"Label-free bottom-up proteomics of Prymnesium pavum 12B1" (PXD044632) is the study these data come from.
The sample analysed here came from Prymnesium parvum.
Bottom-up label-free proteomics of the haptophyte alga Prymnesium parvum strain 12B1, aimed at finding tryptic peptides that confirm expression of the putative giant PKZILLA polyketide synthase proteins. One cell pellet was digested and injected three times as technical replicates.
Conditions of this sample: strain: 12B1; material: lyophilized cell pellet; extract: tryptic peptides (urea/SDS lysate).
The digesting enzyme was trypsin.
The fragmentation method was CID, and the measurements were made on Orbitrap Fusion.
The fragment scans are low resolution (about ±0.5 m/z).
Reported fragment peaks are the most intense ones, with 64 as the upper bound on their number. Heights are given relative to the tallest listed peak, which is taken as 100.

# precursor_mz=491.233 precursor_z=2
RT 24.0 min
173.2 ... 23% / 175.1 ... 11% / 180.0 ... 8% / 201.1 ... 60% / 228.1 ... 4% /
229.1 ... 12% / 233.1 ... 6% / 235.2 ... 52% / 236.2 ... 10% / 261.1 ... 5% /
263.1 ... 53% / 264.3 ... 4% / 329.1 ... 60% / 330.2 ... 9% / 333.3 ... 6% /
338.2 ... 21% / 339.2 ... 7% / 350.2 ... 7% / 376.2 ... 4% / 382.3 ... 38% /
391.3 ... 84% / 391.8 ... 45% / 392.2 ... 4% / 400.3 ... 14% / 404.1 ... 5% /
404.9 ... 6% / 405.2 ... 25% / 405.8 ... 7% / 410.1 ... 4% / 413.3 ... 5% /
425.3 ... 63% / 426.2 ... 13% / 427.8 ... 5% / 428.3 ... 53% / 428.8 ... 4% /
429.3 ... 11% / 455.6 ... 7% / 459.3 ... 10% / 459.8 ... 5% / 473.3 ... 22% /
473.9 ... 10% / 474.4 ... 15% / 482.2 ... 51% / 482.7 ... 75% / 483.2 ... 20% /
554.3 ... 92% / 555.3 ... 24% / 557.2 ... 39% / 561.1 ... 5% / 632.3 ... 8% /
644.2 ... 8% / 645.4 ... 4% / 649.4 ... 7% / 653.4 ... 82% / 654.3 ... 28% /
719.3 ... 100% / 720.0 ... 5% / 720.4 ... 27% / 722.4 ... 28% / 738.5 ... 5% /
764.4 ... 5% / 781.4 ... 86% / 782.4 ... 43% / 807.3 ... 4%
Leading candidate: AEQVESYR, 99%
PTMs: none; Formula: C41H64N12O16; Theoretical neutral mass: 980.4563 Da; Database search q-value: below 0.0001; Source protein: Uncharacterized protein (AB1Y20_001363, A0AB34KCC6); Measured neutral mass: 980.451 Da; Order taken from the database: A1-E2
Assignments:
* 175.1 = y1
* 338.2 = y2
* 425.3 = y3
* 554.3 = y4
* 653.4 = y5
* 781.4 = y6
* 391.3 = y6 2+
* 201.1 = b2
* 329.1 = b3
* 428.3 = b4
* 557.2 = b5
* 644.2 = b6
* 807.3 = b7
* 764.4 = y6-NH3
* 173.2 = a2
* 400.3 = a4
* 482.2 = precursor-H2O 2+
* 426.2 = y3 isotope
* 555.3 = y4 isotope
* 654.3 = y5 isotope
* 782.4 = y6 isotope